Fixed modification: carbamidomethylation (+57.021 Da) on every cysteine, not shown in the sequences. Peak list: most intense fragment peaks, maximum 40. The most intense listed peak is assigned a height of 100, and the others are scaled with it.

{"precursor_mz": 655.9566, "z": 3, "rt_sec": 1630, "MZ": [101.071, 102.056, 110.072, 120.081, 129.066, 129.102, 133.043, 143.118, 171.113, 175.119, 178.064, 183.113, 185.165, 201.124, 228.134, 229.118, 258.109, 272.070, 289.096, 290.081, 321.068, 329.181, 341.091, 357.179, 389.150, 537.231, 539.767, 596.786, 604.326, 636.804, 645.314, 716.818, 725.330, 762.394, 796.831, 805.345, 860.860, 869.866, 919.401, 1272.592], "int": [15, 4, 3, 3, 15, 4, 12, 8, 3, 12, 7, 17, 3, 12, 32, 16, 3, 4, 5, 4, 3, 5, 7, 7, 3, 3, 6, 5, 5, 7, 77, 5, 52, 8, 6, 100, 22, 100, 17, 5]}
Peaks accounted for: 869.866 is y14++, 805.345 is y13++, 645.314 is y11++, 725.330 is y12++, 228.134 is b3+, 860.860 is y14-H2O++, 919.401 is y15++, 229.118 is internal VE, 129.066 is b2+, 101.071 is a2+, 175.119 is y1+, 201.124 is internal VE-CO, 133.043 is immonium C(cam), 143.118 is internal AV-CO, 762.394 is y7+, 357.179 is b4+, 636.804 is y11-NH3++, 796.831 is y13-NH3++, 539.767 is y9++, 1272.592 is y11-NH3+, 596.786 is y10++, 329.181 is a4+, 604.326 is y5+, 716.818 is y12-NH3++, 102.056 is immonium E, 290.081 is internal EC, 272.070 is internal EC-H2O, 321.068 is internal CC, 389.150 is internal VEC, 171.113 is internal AV
Proposed sequence: GAVECCPNCRGTGMQIR
Posterior probability: 0.99
Competing matches: nothing close
Mods: only the fixed ones | Molecular formula: C75H128N28O26S4 | Explained intensity: 91% | Backbone bonds with an ion: 10 of 16 | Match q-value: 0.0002 | Neutral mass: 1964.848 Da | Stretches of unproven order: G1-A2, C9-R10, G11-T12, G13-I16

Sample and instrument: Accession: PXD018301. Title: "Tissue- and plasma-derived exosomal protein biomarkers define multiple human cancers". Species listed for the study: Homo sapiens and Mus musculus. The study profiles the proteome of exosomes and exomeres from cancer cell lines, tissue explants, plasma and other bodily fluids to find pan-exosome markers and cancer-specific exosomal protein biomarkers. Recorded for this sample: strain: AsPC-1 (pancreatic cancer cell line); material: exosomes from cell culture supernatant; extract: sequential ultracentrifugation, tryptic digest. The proteins were cleaved with trypsin. The peptide ions were fragmented by HCD.